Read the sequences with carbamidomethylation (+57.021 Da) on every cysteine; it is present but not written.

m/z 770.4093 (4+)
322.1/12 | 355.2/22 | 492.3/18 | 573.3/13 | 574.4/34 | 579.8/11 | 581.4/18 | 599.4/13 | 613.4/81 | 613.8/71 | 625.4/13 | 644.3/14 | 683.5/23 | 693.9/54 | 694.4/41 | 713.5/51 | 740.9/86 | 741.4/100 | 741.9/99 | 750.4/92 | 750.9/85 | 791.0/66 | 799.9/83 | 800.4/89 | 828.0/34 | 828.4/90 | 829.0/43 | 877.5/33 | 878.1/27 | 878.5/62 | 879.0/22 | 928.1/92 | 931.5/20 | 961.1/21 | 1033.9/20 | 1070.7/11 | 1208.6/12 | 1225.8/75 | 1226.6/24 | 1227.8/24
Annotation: 574.4 [y4]; 1225.8 [y10]; 613.4 [y10^2]; 740.9 [y13^2 +GVV]; 961.1 [y17^2]; 579.8 [b10^2]; 693.9 [b12^2 +DL]; 750.4 [b13^2 +L]; 799.9 [b14^2 +V]; 828.4 [b15^2 +G]; 878.1 [b16^2 +V]; 1208.6 [y10-NH3]; 1226.6 [y10 isotope]
Best match: TEEHDVANYVDLLVGVVPVVNLEWIQK
Conf.: 90%
Lower-ranked matches: none
Modifications: none | Chemical formula: C141H220N34O43 | Calculated mass: 3077.6074 Da | Cleavages seen: 8 of 26 | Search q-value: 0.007 | Protein: Phosphoribulokinase (BAE27_08340, A0A1E7YM60) | Residues: 138-164 | Taxon: Acidithiobacillus caldus | Order taken from the database: T1-V10, D11-L12, P18-E23, W24-K27

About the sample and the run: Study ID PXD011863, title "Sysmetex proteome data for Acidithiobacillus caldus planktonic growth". This sample is of Acidithiobacillus caldus origin. Cells pelleted, proteins acetone-precipitated, urea/thiourea dissolved, reduced, alkylated, digested with LysC and trypsin, STAGE-tip cleanup; nanoUPLC HSS T3 C18, 180 min gradient, LTQ Orbitrap Elite positive mode, CID ion-trap MS/MS. Experimental condition: material: planktonic cells. Digestion enzyme: trypsin. Note that the instrument was LTQ Orbitrap Elite. Fragment masses are of low resolution, good to about 0.5 m/z.